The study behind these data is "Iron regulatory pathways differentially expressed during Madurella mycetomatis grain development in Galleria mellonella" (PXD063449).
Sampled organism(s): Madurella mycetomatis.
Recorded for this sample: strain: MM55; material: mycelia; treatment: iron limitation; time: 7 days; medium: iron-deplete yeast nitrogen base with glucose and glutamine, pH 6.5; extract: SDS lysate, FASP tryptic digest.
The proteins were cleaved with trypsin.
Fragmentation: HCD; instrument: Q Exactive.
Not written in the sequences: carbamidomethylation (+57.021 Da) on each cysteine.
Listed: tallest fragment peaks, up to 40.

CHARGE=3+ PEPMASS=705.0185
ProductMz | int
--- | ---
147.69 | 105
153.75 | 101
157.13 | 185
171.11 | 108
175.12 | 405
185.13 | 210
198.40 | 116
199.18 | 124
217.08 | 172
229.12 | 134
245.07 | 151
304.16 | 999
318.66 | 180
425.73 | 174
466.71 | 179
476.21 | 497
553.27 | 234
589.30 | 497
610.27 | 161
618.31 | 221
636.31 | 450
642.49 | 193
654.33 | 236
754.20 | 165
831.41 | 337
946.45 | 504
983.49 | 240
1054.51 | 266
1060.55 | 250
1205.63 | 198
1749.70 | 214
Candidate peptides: {"HGSLGTTLTDALDELIGDER": 0.99}
Elemental formula: C88H145N25O35; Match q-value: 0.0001; Species: Madurella mycetomatis; Precursor neutral mass: 2112.034 Da; Stretches of unproven order: H1-T6, L8-D10, E14-L15, G17-D18
Peak identities:
157.13  int(AL-CO)
171.11  int(LG)
175.12  y1
185.13  int(AL)
217.08  int(TD)
229.12  int(LD)
245.07  int(DE)
304.16  y2
318.66  b7-H2O++
425.73  b9-H2O++
476.21  y4
553.27  b6
589.30  y5
636.31  b7-H2O
654.33  b7
831.41  y7
946.45  y8
983.49  b10
1054.51  b11